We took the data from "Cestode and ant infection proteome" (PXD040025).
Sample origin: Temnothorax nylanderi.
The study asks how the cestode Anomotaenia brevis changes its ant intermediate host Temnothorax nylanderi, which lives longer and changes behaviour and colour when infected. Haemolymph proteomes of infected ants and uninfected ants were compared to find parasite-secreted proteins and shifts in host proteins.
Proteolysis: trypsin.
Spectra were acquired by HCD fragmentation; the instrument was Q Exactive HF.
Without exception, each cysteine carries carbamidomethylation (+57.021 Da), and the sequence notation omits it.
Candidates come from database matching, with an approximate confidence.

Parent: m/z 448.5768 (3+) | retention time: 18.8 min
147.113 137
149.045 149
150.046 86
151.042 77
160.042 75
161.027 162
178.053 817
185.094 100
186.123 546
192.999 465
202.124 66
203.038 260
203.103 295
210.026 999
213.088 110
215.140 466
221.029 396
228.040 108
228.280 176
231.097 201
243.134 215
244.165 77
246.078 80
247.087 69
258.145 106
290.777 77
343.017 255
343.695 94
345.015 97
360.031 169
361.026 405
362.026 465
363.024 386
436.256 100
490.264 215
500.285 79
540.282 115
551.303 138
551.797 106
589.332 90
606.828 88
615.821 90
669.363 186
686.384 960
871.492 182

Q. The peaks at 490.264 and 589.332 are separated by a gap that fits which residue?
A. A gap of 99.068 fits valine (V), residue mass 99.068.

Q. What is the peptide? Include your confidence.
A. IETEGKPVTNQK
Confidence: 0.99

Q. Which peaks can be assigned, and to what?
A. y1 (147.113) | a2 (215.140) | b2 (243.134) | y2-NH3 (258.145) | y6(2+) (343.695) | y8(2+) (436.256) | y4 (490.264) | internal PVTNQ (540.282) | y10(2+) (551.303) | y5 (589.332) | y11(2+) (615.821) | y6-NH3 (669.363) | y6 (686.384)

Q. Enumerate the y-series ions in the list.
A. y1, y4, y5, y6, y8, y10 and y11.

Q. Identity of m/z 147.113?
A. Ion y1 is the peak at m/z 147.113: the last residue (K), charge 1+.